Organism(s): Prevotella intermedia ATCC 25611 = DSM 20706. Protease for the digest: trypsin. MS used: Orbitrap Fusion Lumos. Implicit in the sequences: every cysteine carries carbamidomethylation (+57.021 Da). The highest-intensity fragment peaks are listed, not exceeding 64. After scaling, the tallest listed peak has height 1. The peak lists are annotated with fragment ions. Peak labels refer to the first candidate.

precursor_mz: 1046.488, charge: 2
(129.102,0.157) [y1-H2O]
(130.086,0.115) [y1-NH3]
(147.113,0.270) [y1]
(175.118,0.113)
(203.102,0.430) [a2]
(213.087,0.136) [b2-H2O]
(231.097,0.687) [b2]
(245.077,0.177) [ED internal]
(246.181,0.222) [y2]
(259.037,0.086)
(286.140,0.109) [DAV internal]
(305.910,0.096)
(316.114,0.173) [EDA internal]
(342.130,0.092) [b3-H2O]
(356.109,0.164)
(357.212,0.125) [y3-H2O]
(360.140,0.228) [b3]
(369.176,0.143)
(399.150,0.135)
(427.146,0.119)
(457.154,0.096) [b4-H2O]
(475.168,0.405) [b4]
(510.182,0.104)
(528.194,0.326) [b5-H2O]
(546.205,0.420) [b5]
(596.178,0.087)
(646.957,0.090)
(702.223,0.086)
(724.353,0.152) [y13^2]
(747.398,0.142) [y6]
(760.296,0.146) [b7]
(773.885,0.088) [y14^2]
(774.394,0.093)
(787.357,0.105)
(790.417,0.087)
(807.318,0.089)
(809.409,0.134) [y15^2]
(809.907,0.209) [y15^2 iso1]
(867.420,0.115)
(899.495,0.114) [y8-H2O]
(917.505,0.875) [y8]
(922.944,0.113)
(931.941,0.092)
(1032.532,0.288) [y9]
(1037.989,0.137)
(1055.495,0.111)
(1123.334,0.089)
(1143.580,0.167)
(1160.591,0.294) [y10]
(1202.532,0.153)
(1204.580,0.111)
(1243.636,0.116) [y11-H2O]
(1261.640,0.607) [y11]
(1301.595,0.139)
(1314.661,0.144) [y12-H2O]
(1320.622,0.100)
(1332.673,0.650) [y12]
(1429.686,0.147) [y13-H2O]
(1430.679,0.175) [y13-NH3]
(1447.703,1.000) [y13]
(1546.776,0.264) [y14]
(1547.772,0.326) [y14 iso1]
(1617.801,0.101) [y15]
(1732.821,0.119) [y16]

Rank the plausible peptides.
TEEDAVDATQDGLTRDEVK - 99%